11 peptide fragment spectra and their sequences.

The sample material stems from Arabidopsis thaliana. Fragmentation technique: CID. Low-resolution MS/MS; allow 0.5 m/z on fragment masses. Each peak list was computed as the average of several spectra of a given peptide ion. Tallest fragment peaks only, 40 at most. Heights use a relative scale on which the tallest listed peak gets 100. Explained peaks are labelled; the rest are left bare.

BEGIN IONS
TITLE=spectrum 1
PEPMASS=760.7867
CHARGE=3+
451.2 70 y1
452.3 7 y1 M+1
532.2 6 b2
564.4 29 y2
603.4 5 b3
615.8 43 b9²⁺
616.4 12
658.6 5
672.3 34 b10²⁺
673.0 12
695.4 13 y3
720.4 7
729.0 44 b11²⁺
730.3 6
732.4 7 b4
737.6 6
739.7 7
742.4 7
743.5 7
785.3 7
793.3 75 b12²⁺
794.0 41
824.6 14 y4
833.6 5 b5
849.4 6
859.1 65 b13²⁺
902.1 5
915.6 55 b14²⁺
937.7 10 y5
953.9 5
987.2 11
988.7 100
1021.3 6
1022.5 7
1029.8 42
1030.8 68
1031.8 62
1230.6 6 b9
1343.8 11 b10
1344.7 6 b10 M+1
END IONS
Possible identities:
#1 (itraq8)-NIAETGLNLLLEMLK(itraq8) 90%
Mods: an iTRAQ 8-plex tag on the N-terminus and an iTRAQ 8-plex tag on K15; Share of listed intensity explained: 54%

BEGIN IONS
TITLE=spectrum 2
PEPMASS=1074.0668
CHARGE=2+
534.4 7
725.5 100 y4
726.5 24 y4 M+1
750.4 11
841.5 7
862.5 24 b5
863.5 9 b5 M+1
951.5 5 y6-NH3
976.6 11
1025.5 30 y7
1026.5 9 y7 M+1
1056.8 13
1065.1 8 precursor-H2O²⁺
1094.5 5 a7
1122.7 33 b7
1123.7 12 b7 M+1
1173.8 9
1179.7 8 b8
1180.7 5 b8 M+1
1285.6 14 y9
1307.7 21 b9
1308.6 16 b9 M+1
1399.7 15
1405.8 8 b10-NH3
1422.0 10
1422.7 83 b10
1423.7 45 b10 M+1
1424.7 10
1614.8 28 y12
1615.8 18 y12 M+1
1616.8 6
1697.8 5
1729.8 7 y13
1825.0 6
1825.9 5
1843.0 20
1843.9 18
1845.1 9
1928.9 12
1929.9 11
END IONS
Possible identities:
#1 (itraq8)-LDTDILFGQN(deam)GGC(cam)K(itraq8) 98%
Mods: an iTRAQ 8-plex tag on the N-terminus, deamidation on N10, carbamidomethylation on C13 and an iTRAQ 8-plex tag on K14; Share of listed intensity explained: 74%

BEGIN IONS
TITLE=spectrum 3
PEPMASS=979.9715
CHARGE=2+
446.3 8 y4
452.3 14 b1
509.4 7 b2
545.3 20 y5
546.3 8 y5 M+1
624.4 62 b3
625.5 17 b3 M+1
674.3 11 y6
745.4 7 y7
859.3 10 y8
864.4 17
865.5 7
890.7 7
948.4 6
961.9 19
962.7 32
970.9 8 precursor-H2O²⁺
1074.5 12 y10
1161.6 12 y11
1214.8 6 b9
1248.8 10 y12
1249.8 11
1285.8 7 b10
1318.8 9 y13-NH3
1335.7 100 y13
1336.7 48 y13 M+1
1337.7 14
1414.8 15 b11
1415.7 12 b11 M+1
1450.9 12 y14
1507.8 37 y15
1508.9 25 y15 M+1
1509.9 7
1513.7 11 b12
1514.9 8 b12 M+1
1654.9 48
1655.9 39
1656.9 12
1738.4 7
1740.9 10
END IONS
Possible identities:
#1 (itraq8)-FGDSSSSQNAEVSSPR 99%
Mods: an iTRAQ 8-plex tag on the N-terminus; Share of listed intensity explained: 68%; Taxon: Arabidopsis thaliana

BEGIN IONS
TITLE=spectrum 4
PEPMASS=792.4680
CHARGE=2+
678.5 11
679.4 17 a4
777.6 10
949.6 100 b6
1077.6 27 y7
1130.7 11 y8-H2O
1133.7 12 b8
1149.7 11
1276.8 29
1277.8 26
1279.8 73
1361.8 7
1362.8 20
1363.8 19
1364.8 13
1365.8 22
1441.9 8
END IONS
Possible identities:
#1 (itraq8)-MASILEPSK(itraq8) 90%
Mods: an iTRAQ 8-plex tag on the N-terminus and an iTRAQ 8-plex tag on K9; Share of listed intensity explained: 40%

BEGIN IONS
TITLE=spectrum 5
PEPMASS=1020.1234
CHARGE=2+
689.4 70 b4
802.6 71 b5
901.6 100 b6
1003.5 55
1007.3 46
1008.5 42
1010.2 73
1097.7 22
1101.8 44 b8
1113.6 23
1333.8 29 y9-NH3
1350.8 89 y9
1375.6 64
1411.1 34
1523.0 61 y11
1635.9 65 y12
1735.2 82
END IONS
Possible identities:
#1 (itraq8)-VIGDLVTVLTLC(cam)K(itraq8) 99%
Mods: an iTRAQ 8-plex tag on the N-terminus, carbamidomethylation on C12 and an iTRAQ 8-plex tag on K13; Share of listed intensity explained: 55%; Taxon: Arabidopsis thaliana

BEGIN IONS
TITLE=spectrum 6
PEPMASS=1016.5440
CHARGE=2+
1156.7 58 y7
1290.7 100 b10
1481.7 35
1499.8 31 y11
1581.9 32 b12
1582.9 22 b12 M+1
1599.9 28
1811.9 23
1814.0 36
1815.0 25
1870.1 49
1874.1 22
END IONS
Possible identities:
#1 (itraq8)-DIGGNDVSLDQYK(itraq8) 90%
Mods: an iTRAQ 8-plex tag on the N-terminus and an iTRAQ 8-plex tag on K13; Share of listed intensity explained: 53%; Taxon: Arabidopsis thaliana

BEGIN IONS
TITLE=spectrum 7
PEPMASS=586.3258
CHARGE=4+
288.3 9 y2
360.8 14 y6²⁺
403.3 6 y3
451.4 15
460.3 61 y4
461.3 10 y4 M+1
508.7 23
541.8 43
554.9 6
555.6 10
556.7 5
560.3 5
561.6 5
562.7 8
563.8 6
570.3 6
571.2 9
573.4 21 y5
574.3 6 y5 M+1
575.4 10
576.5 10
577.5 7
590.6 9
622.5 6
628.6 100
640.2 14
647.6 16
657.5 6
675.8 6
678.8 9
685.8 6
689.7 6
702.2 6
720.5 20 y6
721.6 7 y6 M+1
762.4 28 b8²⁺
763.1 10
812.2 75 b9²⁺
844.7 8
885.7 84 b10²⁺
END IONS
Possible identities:
#1 (itraq8)-EK(itraq8)INGEDEVFIGDIR 99%
Mods: an iTRAQ 8-plex tag on the N-terminus and an iTRAQ 8-plex tag on K2; Share of listed intensity explained: 48%; Taxon: Arabidopsis thaliana

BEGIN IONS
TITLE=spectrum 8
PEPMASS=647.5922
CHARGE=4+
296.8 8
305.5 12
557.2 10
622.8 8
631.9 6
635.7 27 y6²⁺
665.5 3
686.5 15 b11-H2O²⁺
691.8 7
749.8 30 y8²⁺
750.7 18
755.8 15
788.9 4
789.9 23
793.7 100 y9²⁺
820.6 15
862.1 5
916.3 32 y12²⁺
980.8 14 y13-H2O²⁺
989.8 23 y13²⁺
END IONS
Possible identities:
#1 (itraq8)-M(ox)SAM(ox)SSASDNASDLK(itraq8)K(itraq8) 90%
Mods: an iTRAQ 8-plex tag on the N-terminus, oxidation on M1, oxidation on M4, an iTRAQ 8-plex tag on K15 and an iTRAQ 8-plex tag on K16; Share of listed intensity explained: 64%; Taxon: Arabidopsis thaliana

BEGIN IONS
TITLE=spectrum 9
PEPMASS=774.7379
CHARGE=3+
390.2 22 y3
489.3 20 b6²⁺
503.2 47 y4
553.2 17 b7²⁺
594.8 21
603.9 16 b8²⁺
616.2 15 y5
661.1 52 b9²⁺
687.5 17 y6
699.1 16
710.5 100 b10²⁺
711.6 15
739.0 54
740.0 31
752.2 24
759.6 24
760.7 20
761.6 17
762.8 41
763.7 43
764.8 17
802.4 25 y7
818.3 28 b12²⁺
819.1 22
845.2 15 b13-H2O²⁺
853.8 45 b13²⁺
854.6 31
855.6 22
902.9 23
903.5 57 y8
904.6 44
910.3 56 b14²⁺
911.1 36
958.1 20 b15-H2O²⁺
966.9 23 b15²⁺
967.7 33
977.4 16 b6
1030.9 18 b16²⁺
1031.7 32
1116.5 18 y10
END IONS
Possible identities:
#1 (itraq8)-SHVYADQTNVTDAIIQSR 99%
Mods: an iTRAQ 8-plex tag on the N-terminus; Share of listed intensity explained: 53%

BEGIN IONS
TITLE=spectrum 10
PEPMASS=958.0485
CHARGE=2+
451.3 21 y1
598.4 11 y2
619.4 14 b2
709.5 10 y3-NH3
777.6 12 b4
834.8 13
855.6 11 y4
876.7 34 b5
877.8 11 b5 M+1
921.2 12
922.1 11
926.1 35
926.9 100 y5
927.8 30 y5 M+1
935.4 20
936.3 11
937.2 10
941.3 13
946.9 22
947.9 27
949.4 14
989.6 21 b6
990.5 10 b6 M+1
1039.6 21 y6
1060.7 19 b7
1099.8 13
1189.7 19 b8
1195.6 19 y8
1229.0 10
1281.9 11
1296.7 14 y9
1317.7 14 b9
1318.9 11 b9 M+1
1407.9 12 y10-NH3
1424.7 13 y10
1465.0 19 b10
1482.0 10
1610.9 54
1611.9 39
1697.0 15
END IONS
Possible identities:
#1 (itraq8)-WQTGVLAEQFK(itraq8) 99%
Mods: an iTRAQ 8-plex tag on the N-terminus and an iTRAQ 8-plex tag on K11; Share of listed intensity explained: 57%; Taxon: Arabidopsis thaliana

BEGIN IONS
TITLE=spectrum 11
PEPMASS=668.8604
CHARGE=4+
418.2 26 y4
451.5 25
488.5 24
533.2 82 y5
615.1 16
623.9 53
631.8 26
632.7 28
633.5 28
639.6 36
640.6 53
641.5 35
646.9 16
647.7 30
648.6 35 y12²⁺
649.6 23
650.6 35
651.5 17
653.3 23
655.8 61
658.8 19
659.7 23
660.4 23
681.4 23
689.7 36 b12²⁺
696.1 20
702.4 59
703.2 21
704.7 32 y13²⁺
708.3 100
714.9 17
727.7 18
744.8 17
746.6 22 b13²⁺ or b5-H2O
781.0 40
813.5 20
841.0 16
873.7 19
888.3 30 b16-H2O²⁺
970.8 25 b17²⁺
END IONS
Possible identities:
#1 (itraq8)-AAFGLGTAATVLNTSLFTVDGGER 90%
Mods: an iTRAQ 8-plex tag on the N-terminus; Share of listed intensity explained: 23%; Taxon: Arabidopsis thaliana